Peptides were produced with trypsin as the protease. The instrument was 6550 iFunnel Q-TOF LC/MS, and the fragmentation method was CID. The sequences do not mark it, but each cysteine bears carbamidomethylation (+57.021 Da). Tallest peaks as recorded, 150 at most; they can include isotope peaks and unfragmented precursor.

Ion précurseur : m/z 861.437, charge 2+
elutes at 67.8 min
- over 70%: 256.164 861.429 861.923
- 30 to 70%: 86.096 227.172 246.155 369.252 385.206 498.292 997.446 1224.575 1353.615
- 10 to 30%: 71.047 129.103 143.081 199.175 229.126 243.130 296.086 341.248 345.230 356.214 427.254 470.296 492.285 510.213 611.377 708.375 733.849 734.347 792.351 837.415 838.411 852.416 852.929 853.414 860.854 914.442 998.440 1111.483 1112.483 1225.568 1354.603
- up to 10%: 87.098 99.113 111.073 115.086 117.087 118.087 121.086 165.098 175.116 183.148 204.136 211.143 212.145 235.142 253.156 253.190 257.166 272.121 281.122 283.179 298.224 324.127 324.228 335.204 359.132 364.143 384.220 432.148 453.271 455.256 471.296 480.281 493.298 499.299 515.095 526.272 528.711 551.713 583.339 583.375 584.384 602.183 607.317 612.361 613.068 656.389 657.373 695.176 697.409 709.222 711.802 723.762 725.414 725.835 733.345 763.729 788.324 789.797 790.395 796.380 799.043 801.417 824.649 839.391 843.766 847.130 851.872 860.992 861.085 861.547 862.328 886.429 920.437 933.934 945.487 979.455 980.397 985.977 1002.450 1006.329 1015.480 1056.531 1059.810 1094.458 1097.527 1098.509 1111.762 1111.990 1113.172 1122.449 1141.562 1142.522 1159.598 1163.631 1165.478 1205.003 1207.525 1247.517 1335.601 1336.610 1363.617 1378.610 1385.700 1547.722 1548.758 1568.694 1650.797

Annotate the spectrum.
[(86.096, "imm L/I"), (87.098, "imm L/I 13C"), (115.086, "a2"), (143.081, "b2"), (175.116, "y1"), (229.126, "y2-17"), (246.155, "y2"), (256.164, "b3"), (257.166, "b3 13C"), (345.230, "y3"), (369.252, "b4"), (427.254, "int ALIE"), (470.296, "a5"), (471.296, "a5 13C"), (480.281, "b5-18"), (492.285, "y4"), (498.292, "b5"), (499.299, "b5 13C"), (607.317, "y5"), (611.377, "b6"), (708.375, "y6"), (725.414, "b7"), (733.849, "y12^2"), (734.347, "y12^2 13C"), (790.395, "y13^2"), (837.415, "y7"), (838.411, "y7 13C"), (852.416, "precursor-18^2"), (852.929, "precursor-17^2"), (861.429, "precursor^2"), (980.397, "y8-17"), (997.446, "y8"), (1094.458, "y9-17"), (1097.527, "b10-18"), (1098.509, "b10-17"), (1111.483, "y9"), (1112.483, "y9 13C"), (1207.525, "y10-17"), (1224.575, "y10"), (1225.568, "y10 13C"), (1335.601, "y11-18"), (1336.610, "y11-18 13C"), (1353.615, "y11"), (1547.722, "b14"), (1650.797, "y14")]

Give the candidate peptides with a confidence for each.
AALIELNCETDFVAR [90%]

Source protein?
Elongation factor Ts, mitochondrial (EFTS, W9S906, Morus notabilis), residues 143 to 157.